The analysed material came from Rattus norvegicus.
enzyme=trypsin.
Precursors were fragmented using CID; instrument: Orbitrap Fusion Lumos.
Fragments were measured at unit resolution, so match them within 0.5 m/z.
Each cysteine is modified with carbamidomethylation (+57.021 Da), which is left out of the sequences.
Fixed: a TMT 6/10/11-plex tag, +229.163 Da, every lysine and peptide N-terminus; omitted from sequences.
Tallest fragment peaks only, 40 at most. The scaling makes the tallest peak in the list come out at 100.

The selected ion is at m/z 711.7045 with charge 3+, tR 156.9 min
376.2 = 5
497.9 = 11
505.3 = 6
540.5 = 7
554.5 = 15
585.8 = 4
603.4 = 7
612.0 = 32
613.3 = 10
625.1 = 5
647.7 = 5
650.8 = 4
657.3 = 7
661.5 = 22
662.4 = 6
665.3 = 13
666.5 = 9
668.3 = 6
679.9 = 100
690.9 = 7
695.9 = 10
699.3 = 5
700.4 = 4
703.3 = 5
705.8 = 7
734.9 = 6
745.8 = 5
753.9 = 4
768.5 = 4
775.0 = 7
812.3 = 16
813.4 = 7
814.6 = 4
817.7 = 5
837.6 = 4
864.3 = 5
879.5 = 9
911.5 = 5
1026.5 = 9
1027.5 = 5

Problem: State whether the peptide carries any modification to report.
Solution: No, none to report.

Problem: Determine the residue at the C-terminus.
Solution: Lysine, written K.

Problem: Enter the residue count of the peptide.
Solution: Number of residues: 14.

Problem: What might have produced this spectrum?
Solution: GELHVDNIDVFCEK
Probability: 0.99

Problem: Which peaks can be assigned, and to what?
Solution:
* 376.2 = y_1
* 497.9 = b_7 2+
* 505.3 = y_2
* 554.5 = b_8 2+
* 612.0 = b_9 2+
* 661.5 = b_10 2+
* 665.3 = y_3
* 812.3 = y_4
* 813.4 = y_4 isotope
* 879.5 = b_13 2+
* 911.5 = y_5
* 1026.5 = y_6
* 1027.5 = y_6 isotope